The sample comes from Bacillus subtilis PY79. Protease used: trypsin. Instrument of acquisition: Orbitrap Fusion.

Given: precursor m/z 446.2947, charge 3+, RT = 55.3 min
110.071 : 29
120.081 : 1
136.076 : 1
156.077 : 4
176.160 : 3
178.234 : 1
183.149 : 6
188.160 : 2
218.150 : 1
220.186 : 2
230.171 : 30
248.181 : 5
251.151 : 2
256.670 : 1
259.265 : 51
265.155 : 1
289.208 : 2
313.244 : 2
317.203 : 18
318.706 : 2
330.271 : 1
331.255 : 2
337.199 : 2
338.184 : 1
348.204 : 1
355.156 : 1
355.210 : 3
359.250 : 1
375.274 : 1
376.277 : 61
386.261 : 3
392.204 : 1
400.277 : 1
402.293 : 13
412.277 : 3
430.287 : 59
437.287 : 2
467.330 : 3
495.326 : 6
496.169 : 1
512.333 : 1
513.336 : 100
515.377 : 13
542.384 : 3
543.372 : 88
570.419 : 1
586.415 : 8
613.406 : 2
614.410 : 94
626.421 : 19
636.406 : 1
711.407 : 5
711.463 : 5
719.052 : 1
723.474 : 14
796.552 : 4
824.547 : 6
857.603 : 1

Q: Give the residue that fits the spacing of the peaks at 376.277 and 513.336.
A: That is a gap of 137.059, so it matches histidine (H) (residue mass 137.059).

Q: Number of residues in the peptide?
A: It has 8 residues.

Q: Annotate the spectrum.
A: 376.277 (y1 +K(+229.16)), 513.336 (y2 +H), 626.421 (y3 +L), 723.474 (y4 +P), 317.203 (b1 +(+229.16)-S), 430.287 (b2 +L), 543.372 (b3 +L), 614.410 (b4 +A), 711.463 (b5 +P), 824.547 (b6 +L), 359.250 (y1-NH3), 495.326 (y2-H2O), 412.277 (b2-H2O), 289.208 (a1), 402.293 (a2), 515.377 (a3), 586.415 (a4), 796.552 (a6), 251.151 (internal LH), 348.204 (internal PLH), 110.071 (immonium H), 230.171 (cleaved tag)

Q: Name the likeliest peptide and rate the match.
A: (+229.16)-SLLAPLHK(+229.16)
P(correct): 99%
Alternative assignments: none found

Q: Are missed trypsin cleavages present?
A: No missed cleavages.

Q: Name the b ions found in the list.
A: b1, b2, b3, b4, b5 and b6.

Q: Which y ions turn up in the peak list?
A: y1, y2, y3 and y4.